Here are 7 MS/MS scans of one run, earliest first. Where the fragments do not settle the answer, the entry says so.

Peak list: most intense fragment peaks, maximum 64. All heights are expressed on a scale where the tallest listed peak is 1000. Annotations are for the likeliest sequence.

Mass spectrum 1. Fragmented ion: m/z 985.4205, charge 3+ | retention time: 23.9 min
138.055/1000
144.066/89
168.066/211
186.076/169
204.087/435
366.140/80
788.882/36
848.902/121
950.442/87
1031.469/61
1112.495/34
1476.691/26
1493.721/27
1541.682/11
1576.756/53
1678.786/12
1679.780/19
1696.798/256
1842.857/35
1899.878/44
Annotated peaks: no assignments
Best hit: unassigned

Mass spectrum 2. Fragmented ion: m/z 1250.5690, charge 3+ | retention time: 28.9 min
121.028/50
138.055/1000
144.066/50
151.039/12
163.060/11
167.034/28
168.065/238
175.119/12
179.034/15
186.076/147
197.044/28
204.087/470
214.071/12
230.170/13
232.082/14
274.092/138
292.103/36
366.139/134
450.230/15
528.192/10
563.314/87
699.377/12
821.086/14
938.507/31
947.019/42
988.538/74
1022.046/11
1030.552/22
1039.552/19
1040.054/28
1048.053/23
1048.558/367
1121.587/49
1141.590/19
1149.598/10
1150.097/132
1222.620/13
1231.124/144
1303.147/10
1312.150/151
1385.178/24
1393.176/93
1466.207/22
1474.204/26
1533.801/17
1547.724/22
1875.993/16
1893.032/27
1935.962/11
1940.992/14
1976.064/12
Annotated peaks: 175.12 y1 +R | 450.23 y4 +SST | 563.31 y5 +I | 138.06 ox HexNAc fragment | 144.07 ox HexNAc fragment | 168.07 ox HexNAc-2H2O | 186.08 ox HexNAc-H2O | 204.09 ox HexNAc | 274.09 ox NeuAc-H2O | 292.10 ox NeuAc | 366.14 ox HexHexNAc | 528.19 ox Hex2HexNAc | 699.38 Y1+++ | 821.09 Y3+++ | 947.02 Y0++ | 1048.56 Y1++ | 1121.59 Y1+Fuc++ | 1150.10 Y2++ | 1231.12 Y3++ | 1312.15 Y4++ | 1393.18 Y5++ | 1893.03 Y0
Best hit: (tmtpro)-YK(tmtpro)N(HexNAc3Hex5Fuc1NeuAc1)NSDISSTR
How sure: 90%
Modifications: a TMTpro tag on the N-terminus, a TMTpro tag on K2 and an N-glycan of composition HexNAc3Hex5Fuc1NeuAc1 on N3; Backbone bonds with an ion: 3 of 10; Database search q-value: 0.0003; Protein: Immunoglobulin heavy constant mu (IGHM, P01871); Protein positions: 44-54; Species: Homo sapiens; Order not fixed by the main ion series: Y1-D6, S8-T10

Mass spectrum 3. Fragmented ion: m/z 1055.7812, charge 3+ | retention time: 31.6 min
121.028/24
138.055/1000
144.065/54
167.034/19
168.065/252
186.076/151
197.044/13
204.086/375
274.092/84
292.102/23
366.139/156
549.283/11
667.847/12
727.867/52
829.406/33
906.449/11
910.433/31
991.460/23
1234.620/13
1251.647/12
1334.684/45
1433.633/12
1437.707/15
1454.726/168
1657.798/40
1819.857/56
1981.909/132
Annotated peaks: no assignments
Best hit: unassigned

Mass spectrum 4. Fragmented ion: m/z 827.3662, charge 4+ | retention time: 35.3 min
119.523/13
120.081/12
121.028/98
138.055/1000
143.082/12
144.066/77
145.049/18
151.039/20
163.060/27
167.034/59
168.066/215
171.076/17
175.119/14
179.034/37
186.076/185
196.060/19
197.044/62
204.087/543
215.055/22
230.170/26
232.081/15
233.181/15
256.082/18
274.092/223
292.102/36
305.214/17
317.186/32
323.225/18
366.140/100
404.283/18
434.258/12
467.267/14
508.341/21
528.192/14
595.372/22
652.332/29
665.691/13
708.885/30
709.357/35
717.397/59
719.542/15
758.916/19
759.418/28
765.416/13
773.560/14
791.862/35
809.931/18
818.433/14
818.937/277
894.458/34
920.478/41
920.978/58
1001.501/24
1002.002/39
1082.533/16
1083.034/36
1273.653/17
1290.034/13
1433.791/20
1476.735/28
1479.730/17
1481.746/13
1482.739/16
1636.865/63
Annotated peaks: 508.34 y2 +GK(tmtpro) | 595.37 y3 +S | 434.26 b1 +(tmtpro)-E | 138.06 ox HexNAc fragment | 144.07 ox HexNAc fragment | 168.07 ox HexNAc-2H2O | 186.08 ox HexNAc-H2O | 204.09 ox HexNAc | 274.09 ox NeuAc-H2O | 292.10 ox NeuAc | 366.14 ox HexHexNAc | 528.19 ox Hex2HexNAc | 717.40 Y0++ | 818.94 Y1++ | 920.48 Y2++ | 1001.50 Y3++ | 1082.53 Y4++ | 1433.79 Y0 | 1636.87 Y1 | 120.08 Imm-F | 305.21 whole tag | 920.98 Y2++ isotope | 1002.00 Y3++ isotope | 1083.03 Y4++ isotope
Best hit: (tmtpro)-EN(HexNAc3Hex6NeuAc1)GSFSGK(tmtpro)
How sure: 90%
Modifications: a TMTpro tag on the N-terminus, an N-glycan of composition HexNAc3Hex6NeuAc1 on N2 and a TMTpro tag on K8; Backbone bonds with an ion: 3 of 7; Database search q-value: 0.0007; Protein: Target of Nesh-SH3 (ABI3BP, Q7Z7G0); Protein positions: 870-877; Species: Homo sapiens; Order not fixed by the main ion series: N2-F5, G7-K8

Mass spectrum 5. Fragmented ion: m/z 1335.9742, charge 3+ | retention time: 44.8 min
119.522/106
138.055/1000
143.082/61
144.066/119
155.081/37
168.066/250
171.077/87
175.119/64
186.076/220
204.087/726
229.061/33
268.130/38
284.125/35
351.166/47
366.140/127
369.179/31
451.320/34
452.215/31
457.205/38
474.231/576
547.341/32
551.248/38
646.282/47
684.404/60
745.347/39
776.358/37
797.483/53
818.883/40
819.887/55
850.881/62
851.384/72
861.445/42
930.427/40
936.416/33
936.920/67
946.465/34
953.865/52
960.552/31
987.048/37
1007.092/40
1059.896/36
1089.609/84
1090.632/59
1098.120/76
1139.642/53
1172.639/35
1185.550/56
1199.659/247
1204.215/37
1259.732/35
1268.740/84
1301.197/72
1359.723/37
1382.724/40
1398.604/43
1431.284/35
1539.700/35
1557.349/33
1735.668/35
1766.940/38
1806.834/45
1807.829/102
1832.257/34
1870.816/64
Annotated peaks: 451.32 y1 +K(tmtpro) | 547.34 b2 +(tmtpro)-LE | 684.40 b3 +H | 797.48 b4 +L | 960.55 b5 +Y | 138.06 ox HexNAc fragment | 144.07 ox HexNAc fragment | 168.07 ox HexNAc-2H2O | 186.08 ox HexNAc-H2O | 204.09 ox HexNAc | 366.14 ox HexHexNAc | 1098.12 Y0++ | 1199.66 Y1++ | 1301.20 Y2++
Best hit: (tmtpro)-LEHLYLNNNSIEK(tmtpro), glycosylated (about 1810 Da of glycan, composition uncertain), taking the precursor as the M+1 isotope peak
How sure: 90%

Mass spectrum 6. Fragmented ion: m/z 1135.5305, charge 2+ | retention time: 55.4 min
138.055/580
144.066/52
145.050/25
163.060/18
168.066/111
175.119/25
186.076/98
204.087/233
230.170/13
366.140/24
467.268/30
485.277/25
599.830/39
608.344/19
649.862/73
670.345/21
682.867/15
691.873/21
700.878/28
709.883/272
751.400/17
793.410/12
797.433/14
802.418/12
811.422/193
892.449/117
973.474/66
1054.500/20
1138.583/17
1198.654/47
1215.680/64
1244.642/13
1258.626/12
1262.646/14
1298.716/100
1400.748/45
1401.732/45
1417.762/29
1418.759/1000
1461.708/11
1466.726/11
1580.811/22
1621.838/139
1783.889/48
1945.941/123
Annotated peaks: 175.12 y1 +R | 797.43 y7 | 138.06 ox HexNAc fragment | 144.07 ox HexNAc fragment | 168.07 ox HexNAc-2H2O | 186.08 ox HexNAc-H2O | 204.09 ox HexNAc | 366.14 ox HexHexNAc | 608.34 Y0++ | 709.88 Y1++ | 811.42 Y2++ | 892.45 Y3++ | 973.47 Y4++ | 1054.50 Y5++ | 1215.68 Y0 | 1418.76 Y1 | 1621.84 Y2 | 1783.89 Y3 | 1945.94 Y4
Best hit: (tmtpro)-N(HexNAc2Hex4)GSLFAFR
How sure: 90%
Modifications: a TMTpro tag on the N-terminus and an N-glycan of composition HexNAc2Hex4 on N1; Backbone bonds with an ion: 2 of 7; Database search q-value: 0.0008; Protein: Vitronectin (VTN, P04004); Protein positions: 169-176; Species: Homo sapiens; Order not fixed by the main ion series: G2-F7

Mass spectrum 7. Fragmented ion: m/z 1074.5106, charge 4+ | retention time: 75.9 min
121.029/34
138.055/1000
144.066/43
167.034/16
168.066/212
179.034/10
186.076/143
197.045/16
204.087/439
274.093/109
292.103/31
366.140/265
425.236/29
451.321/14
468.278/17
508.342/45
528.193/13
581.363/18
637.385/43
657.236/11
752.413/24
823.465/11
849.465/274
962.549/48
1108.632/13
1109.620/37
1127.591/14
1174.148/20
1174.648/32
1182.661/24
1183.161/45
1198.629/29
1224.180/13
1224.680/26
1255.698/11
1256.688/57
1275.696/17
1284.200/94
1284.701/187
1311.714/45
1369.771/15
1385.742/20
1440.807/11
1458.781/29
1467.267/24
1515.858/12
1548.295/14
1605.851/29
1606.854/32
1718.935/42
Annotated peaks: 451.32 y1 +K(tmtpro) | 508.34 y2 +G | 637.39 y3 +E | 849.47 y5 +PD | 425.24 y5++ | 962.55 y6 +L | 1109.62 y7 +F | 1256.69 y8 +F | 1369.77 y9 +I | 1440.81 y10 +A | 468.28 b1 +(tmtpro)-Y | 581.36 b2 +L | 823.47 b5 +GNA | 1108.63 b8 +TAI | 1255.70 b9 +F | 1515.86 b11 +FL | 1385.74 b10-NH3 | 138.06 ox HexNAc fragment | 144.07 ox HexNAc fragment | 168.07 ox HexNAc-2H2O | 186.08 ox HexNAc-H2O | 204.09 ox HexNAc | 366.14 ox HexHexNAc | 528.19 ox Hex2HexNAc | 1182.66 Y0++ | 1284.20 Y1++ | 1458.78 Y2+Fuc++ | 1183.16 Y0++ isotope | 1284.70 Y1++ isotope
Best hit: (tmtpro)-YLGNATAIFFLPDEGK(tmtpro) carrying about 1931 Da of N-glycan of unsettled composition
How sure: 90%

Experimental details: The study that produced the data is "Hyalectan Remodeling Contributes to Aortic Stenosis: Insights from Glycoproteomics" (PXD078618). This one is from Homo sapiens. Glycoproteomic profiling of human aortic valve leaflets to study extracellular matrix and proteoglycan (hyalectan) remodeling in calcific aortic valve disease. Control valves from transplant donors were compared with noncalcified and calcified regions of diseased valves, multiplexed by TMTpro labelling with a pooled reference channel. The sample: material: aortic valve leaflet; extract: guanidine HCl extract, glycopeptide enriched (HILIC-Z); multiplexed groups: control valve, noncalcified and calcified regions of diseased valve, pooled reference. Proteolysis was carried out with trypsin. How were the spectra acquired? On Orbitrap Ascend, using HCD.